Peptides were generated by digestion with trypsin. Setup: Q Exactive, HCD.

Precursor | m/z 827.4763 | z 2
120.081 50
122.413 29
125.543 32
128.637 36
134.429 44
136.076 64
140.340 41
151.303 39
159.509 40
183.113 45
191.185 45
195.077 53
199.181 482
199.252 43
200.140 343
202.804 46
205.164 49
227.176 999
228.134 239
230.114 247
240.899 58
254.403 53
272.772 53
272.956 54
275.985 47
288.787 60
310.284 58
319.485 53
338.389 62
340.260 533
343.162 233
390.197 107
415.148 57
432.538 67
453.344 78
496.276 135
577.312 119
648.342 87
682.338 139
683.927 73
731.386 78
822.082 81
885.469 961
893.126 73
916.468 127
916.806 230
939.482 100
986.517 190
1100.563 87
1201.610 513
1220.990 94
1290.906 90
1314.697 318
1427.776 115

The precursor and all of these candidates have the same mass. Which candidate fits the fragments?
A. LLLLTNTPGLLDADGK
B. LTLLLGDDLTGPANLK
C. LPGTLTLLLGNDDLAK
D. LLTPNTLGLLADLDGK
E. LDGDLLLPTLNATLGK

A
Matched b and y ions: 10 for A, 1 for B, 0 for C, 3 for D and 0 for E.

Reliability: firm
Peak identities: b2 227.176; y9 885.469; b3 340.260; y12 1201.610; a2 199.181; y13 1314.697; y10 986.517; int(PGLLD) 496.276; y14 1427.776; y4 390.197; y11 1100.563; b4 453.344